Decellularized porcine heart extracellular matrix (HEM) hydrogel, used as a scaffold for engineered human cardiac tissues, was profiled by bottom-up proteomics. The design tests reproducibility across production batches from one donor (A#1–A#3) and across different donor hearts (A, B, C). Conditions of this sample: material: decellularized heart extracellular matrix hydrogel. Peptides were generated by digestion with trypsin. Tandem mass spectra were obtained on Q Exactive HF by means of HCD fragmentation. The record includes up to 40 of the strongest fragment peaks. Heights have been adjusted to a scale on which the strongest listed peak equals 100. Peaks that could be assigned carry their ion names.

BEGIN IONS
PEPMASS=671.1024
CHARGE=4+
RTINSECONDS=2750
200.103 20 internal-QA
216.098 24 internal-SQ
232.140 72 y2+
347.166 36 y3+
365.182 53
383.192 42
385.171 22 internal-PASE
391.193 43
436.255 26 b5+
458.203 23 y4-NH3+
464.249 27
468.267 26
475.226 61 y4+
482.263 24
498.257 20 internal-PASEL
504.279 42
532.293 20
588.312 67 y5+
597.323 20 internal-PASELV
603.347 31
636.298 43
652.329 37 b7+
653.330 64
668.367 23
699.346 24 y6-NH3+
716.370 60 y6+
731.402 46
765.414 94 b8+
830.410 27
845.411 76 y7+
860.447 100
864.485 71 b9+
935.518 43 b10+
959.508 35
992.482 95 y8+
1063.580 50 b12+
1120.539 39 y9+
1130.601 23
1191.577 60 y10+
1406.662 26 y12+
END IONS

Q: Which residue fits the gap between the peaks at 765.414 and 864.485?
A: The peaks are 99.071 apart, matching valine (V) with residue mass 99.068.

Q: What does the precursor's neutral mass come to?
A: It comes to 2680.380 Da, via (m/z − 1.00728) × 4.

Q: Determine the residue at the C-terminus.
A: It is arginine (R).

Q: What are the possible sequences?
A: APVPASELVAAGVLSQAQFEQLQDGR
Confidence in the match: near certain, 99%

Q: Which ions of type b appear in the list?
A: b5, b7, b8, b9, b10 and b12.

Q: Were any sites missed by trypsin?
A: Missed sites: 0.

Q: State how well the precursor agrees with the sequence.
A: Theoretical m/z 671.1028; mass error -0.6 ppm.